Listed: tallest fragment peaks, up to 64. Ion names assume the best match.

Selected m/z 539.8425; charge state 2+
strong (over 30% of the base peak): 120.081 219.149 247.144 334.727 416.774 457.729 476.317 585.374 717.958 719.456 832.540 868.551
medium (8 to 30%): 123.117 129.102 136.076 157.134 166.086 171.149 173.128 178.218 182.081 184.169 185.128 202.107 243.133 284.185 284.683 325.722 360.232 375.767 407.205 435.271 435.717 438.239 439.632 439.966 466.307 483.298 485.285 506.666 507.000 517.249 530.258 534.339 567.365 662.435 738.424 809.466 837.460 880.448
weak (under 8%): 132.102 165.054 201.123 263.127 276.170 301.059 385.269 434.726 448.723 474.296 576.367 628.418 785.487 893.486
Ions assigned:
- 120.081: immonium F
- 132.102: y1
- 219.149: a2
- 247.144: b2
- 360.232: b3
- 416.774: y7++
- 435.271: y3
- 466.307: y8++
- 474.296: b8++
- 534.339: y4
- 662.435: y5
- 719.456: y6
- 832.540: y7
Interpretation: FVLGKVFRL (confident, 99%)
Modifications: none
Elemental formula: C54H87N13O10
Precursor error: +0.5 ppm
Matched intensity: 38%
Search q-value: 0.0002
Protein match: Hepatic sodium/bile acid cotransporter (SLC10A1, Q14973)
Position in protein: 77-85
Protein's organism: Homo sapiens
Observed mass: 1077.670 Da
Residues whose order the peaks leave open: F7-R8

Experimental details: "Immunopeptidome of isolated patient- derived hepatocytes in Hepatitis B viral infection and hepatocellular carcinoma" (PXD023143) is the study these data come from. Sampled organism(s): Homo sapiens. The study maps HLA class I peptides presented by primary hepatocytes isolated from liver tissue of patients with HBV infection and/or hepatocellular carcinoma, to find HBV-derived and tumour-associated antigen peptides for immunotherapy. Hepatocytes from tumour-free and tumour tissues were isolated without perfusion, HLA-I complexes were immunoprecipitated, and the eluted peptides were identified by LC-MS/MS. Recorded for this sample: extract: HLA-I bound peptides (immunoprecipitation). Measurement was carried out with no protease digestion. Instrument = Orbitrap Fusion Lumos; fragmentation = HCD.